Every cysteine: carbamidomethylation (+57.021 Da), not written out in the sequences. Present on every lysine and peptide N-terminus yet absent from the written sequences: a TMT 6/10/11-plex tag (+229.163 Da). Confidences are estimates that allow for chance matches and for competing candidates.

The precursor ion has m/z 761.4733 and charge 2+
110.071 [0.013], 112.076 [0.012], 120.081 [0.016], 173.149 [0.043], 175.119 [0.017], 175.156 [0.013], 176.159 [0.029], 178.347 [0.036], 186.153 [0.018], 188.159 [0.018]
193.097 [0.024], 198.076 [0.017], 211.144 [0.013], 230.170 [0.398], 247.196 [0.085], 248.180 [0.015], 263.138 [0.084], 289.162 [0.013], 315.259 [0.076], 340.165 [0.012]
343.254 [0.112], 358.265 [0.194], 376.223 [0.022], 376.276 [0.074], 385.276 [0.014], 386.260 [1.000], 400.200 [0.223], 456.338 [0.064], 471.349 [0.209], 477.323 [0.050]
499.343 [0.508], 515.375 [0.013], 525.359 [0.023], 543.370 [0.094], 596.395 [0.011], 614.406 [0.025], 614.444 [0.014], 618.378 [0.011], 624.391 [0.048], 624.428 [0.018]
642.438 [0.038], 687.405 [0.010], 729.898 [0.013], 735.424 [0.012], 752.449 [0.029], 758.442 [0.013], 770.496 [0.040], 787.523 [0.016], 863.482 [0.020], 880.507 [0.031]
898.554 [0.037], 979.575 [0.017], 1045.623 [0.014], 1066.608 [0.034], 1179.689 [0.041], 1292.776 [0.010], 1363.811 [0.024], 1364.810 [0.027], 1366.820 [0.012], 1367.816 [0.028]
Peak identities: 376.276 y1 +K, 477.323 y2 +T, 624.391 y3 +F, 752.449 y4 +Q, 880.507 y5 +Q, 979.575 y6 +V, 1066.608 y7 +S, 1179.689 y8 +L, 343.254 b1 +I, 456.338 b2 +L, 543.370 b3 +S, 642.438 b4 +V, 770.496 b5 +Q, 898.554 b6 +Q, 1045.623 b7 +F, 358.265 y1-H2O, 735.424 y4-NH3, 863.482 y5-NH3, 525.359 b3-H2O, 624.428 b4-H2O, 315.259 a1, 515.375 a3, 614.444 a4, 120.081 immonium F, 230.170 whole tag
Likeliest peptide: ILSVQQFTK
Assignment confidence: firm
Alternatives: -
Mods: only the fixed ones | Formula: C65[13C]8H122N14[15N]2O18 | Theoretical neutral mass: 1520.9332 Da | Error: -0.8 ppm | Matched intensity: 36% | Backbone bonds with an ion: 8 of 8 | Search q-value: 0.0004 | From protein: Multifunctional protein CAD (CAD, P27708) | Measured neutral mass: 1520.932 Da | Peptide ends: one end was not made by the enzyme

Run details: Organisms in this study: Homo sapiens and Mus musculus. Recorded for this sample: material: patient-derived xenograft tumor; clinical group: ER-positive breast cancer; fraction: 05. Digestion of the proteins employed trypsin. Which instrument and fragmentation? LTQ Orbitrap and HCD.